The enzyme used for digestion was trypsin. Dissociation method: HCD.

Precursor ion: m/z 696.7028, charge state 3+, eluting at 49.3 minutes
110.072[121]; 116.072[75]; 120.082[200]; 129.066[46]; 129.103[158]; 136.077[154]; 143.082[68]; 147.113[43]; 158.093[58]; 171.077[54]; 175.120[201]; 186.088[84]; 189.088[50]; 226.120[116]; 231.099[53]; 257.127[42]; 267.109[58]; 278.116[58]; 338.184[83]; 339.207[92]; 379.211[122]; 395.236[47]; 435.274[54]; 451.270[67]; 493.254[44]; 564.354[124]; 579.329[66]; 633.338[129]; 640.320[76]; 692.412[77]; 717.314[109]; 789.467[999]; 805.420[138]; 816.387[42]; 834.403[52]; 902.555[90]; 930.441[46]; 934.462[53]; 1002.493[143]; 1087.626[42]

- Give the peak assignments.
  internal AG 129.066, immonium Y 136.077, y1-NH3 158.093, y1 175.120, internal NA 186.088, internal PQ 226.120, internal AGQ 257.127, y2 338.184, internal QIP 339.207, y6^2 395.236, y3 451.270, y4 564.354, y5 692.412, b7 717.314, y6 789.467, b8 816.387, y7 902.555, b9 930.441, y9 1087.626

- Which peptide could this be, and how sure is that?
  KSNNGTDVNAGQIPQLLYR [0.99]